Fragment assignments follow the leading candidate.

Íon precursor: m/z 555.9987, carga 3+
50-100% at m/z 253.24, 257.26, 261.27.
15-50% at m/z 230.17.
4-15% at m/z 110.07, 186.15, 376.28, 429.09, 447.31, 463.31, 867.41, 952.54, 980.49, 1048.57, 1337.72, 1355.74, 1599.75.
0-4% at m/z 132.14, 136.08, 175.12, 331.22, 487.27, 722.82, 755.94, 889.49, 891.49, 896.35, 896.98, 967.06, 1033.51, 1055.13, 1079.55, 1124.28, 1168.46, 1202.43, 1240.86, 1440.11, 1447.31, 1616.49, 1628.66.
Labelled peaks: 376.28 y1 +K(+229.16), 463.31 y2 +S, 867.41 y5 +C(+57.02)ED, 980.49 y6 +I, 230.17 cleaved tag
Likeliest peptide: (+229.16)-K(+229.16)VIC(+57.02)EDSK(+229.16) (0.90)
Formula: C64[13C]12H131N14[15N]3O21S
Mass error: +0.2 ppm
Backbone bonds with an ion: 4 of 7
Observed mass: 1664.974 Da

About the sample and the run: This sample is of Mytilus galloprovincialis origin. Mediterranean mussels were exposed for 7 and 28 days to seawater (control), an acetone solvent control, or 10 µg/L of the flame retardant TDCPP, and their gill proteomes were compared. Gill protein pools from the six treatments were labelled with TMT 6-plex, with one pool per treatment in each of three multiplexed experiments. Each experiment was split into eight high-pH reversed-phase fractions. Conditions of this sample: run type: fraction series; material: gills; mixed conditions: control, solvent control (acetone) and TDCPP 10 µg/L at 7 and 28 days; extract: high pH reversed-phase peptide fraction; fraction: fraction 5. The protease here was trypsin. Instrument: LTQ Orbitrap Elite.